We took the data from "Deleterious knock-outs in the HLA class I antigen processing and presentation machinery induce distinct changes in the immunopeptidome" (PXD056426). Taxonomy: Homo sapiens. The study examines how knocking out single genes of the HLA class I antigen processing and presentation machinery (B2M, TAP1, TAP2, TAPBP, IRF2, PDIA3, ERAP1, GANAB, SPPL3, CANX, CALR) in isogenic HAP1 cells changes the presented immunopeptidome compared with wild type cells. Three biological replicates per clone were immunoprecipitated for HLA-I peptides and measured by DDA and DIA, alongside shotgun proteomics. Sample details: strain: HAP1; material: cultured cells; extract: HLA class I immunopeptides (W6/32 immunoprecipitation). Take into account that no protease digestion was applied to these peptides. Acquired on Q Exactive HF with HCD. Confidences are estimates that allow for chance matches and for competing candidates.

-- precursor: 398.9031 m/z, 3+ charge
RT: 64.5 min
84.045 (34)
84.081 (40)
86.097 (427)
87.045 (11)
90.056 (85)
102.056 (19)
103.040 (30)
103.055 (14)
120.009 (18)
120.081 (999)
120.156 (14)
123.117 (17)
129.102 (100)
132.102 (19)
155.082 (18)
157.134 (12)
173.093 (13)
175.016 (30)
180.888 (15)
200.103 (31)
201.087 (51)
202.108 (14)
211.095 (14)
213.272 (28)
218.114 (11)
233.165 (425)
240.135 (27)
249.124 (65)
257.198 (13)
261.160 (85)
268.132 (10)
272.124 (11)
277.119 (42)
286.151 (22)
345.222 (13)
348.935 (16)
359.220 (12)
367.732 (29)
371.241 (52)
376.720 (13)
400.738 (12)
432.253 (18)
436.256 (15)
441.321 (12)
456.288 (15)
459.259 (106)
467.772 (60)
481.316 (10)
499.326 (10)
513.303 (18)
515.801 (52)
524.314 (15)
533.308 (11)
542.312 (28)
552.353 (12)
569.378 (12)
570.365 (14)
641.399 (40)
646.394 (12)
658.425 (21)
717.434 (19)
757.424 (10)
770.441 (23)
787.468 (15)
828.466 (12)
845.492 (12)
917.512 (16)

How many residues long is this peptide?
Residue count: 10.

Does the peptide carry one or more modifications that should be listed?
No, none to report.

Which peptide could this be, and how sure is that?
FIFEKKLAQA (prob. 0.99)

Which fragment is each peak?
* 120.081 = imm(F)
* 86.097 = imm(L/I)
* 233.165 = a2+
* 459.259 = y8-NH3++
* 261.160 = b2+
* 90.056 = y1+
* 249.124 = int FE-CO
* 467.772 = y8++
* 515.801 = y9-NH3++
* 201.087 = y2-NH3+
* 277.119 = int FE
* 84.081 = imm(K-NH3)
* 641.399 = y6-NH3+
* 84.045 = imm(E-H2O)
* 200.103 = y2-H2O+
* 770.441 = y7-NH3+
* 658.425 = y6+
* 102.056 = imm(E)
* 513.303 = y5-NH3+
* 917.512 = y8-NH3+
* 524.314 = y9++
* 787.468 = y7+
* 257.198 = int KK
* 441.321 = int KKLA
* 272.124 = y3-NH3+
* 218.114 = y2+
* 533.308 = int FEKK
* 499.326 = int EKKL

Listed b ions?
b2.

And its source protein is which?
Ankyrin repeat and LEM domain-containing protein 2 (ANKLE2, Q86XL3), residues 100 to 109.

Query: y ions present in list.
y1, y2, y6, y7, y8 and y9.

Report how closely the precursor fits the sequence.
Referenced to the computed m/z of 398.9009, the error is +5.5 ppm.